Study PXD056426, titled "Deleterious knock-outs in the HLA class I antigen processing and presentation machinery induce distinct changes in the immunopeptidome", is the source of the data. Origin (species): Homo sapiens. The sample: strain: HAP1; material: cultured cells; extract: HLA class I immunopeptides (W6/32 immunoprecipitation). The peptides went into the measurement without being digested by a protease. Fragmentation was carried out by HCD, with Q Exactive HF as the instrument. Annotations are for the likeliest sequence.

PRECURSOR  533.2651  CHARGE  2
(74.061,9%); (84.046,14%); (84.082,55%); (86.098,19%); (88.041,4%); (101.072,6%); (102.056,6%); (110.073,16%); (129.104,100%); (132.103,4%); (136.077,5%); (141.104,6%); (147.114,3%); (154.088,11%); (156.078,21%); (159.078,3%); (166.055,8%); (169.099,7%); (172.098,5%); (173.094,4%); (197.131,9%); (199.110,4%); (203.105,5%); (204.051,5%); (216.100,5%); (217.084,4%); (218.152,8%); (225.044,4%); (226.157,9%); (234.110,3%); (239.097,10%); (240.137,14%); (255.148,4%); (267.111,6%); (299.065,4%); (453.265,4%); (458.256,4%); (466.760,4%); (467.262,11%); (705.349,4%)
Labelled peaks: 74.061 -> imm T | 84.046 -> imm E-H2O | 84.082 -> imm K-NH3 | 86.098 -> imm L/I | 102.056 -> imm E | 110.073 -> imm H | 136.077 -> imm Y | 166.055 -> y1 | 240.137 -> b2-H2O
Best candidate: KEAGTHYIM[+15.9949] 0.60
Measured neutral mass: 1064.516 Da